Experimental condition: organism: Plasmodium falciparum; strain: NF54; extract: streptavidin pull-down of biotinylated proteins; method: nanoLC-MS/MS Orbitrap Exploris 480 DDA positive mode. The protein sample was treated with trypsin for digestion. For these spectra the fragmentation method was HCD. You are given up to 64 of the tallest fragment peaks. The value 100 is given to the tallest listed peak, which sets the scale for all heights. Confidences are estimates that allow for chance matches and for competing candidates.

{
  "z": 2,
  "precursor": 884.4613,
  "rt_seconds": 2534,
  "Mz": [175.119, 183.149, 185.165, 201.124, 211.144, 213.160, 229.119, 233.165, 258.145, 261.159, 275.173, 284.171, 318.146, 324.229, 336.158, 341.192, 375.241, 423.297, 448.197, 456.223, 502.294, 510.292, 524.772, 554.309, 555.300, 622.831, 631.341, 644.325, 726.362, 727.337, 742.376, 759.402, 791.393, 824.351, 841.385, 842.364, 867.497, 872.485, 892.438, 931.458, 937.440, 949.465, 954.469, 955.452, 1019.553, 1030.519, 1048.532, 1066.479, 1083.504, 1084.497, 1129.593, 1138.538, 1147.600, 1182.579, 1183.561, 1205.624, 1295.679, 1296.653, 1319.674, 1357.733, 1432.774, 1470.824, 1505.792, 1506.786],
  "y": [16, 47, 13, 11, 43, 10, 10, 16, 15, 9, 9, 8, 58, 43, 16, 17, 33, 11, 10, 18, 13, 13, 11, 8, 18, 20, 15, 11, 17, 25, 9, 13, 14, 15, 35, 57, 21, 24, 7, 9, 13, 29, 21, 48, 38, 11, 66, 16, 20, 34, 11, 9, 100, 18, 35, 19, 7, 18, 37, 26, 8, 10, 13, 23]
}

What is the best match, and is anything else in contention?
STFINWFLQENIQK
Conf.: 99%

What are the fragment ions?
y2 = 275.173, y4 = 502.294, y5 = 631.341, y6 = 759.402, y7 = 872.485, y8 = 1019.553, y9 = 1205.624, y10 = 1319.674, y11 = 1432.774, b3 = 336.158, y2-NH3 = 258.145, y6-NH3 = 742.376, b3-H2O = 318.146
Looks chimeric with: SKGEELFTGVVPILVELDGDVNGHK/3 at m/z 884.81, with y2 = 284.171, y3 = 341.192, y5 = 554.309, b6 = 644.325, b7 = 791.393, y8 = 841.385, b8 = 892.438, b9 = 949.465, y9 = 954.469, b10 = 1048.532, y10 = 1083.504, b11 = 1147.600, y11 = 1182.579, b13 = 1357.733, b14 = 1470.824, y14 = 1505.792